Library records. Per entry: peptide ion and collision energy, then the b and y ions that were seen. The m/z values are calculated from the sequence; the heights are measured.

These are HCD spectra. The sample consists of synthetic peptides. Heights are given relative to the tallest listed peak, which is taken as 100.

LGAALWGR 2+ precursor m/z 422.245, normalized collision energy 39
mz=730.399 int=100 [y7], mz=171.113 int=88 [b2], mz=418.220 int=54 [y3], mz=602.341 int=41 [y5], mz=531.304 int=41 [y4], mz=175.119 int=40 [y1], mz=673.378 int=30 [y6], mz=242.150 int=28 [b3],
mz=232.140 int=22 [y2], mz=313.187 int=16 [b4], mz=266.156 int=1 [y4 2+]

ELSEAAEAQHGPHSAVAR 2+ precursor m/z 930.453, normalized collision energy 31
mz=794.427 int=100 [y8], mz=1130.581 int=50 [y11], mz=737.405 int=47 [y7], mz=175.119 int=43 [y1], mz=809.390 int=40 [y16 2+], mz=1059.544 int=37 [y10], mz=1330.661 int=30 [y13], mz=1259.624 int=30 [y12],
mz=503.294 int=26 [y5], mz=665.834 int=26 [y13 2+], mz=246.156 int=23 [y2], mz=630.316 int=23 [y12 2+], mz=701.353 int=23 [y14 2+], mz=601.283 int=20 [b6], mz=416.262 int=17 [y4], mz=765.874 int=16 [y15 2+],
mz=1401.698 int=14 [y14]

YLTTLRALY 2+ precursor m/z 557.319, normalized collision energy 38
mz=837.483 int=100 [y7], mz=736.435 int=24 [y6], mz=950.567 int=14 [y8], mz=277.155 int=14 [b2], mz=635.388 int=14 [y5], mz=182.081 int=10 [y1], mz=522.303 int=7 [y4], mz=819.472 int=7 [b7],
mz=932.556 int=5 [b8], mz=748.435 int=3 [b6], mz=295.165 int=2 [y2], mz=378.202 int=1 [b3], mz=466.782 int=1 [b8 2+], mz=366.202 int=1 [y3], mz=479.250 int=1 [b4], mz=410.240 int=1 [b7 2+],
mz=419.245 int=1 [y7 2+], mz=374.721 int=1 [b6 2+]

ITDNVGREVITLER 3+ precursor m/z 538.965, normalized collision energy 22
mz=700.878 int=100 [y12 2+], mz=751.402 int=88 [y13 2+], mz=536.809 int=24 [y9 2+], mz=518.293 int=21 [y4], mz=631.377 int=20 [y5], mz=215.139 int=20 [b2], mz=492.759 int=13 [b9 2+], mz=643.365 int=12 [y11 2+],
mz=443.225 int=7 [b8 2+], mz=549.301 int=5 [b10 2+], mz=586.343 int=5 [y10 2+], mz=756.400 int=5 [b7], mz=984.511 int=5 [b9], mz=417.246 int=4 [y3], mz=885.442 int=4 [b8], mz=543.277 int=4 [b5],
mz=316.192 int=3 [y5 2+], mz=599.825 int=2 [b11 2+], mz=259.650 int=2 [y4 2+], mz=304.162 int=2 [y2], mz=444.209 int=1 [b4], mz=330.166 int=1 [b3], mz=175.119 int=1 [y1], mz=730.446 int=1 [y6],
mz=508.298 int=1 [y8 2+], mz=1097.595 int=1 [b10], mz=378.704 int=1 [b7 2+], mz=859.488 int=1 [y7], mz=656.367 int=1 [b12 2+], mz=365.727 int=1 [y6 2+], mz=720.888 int=1 [b13 2+]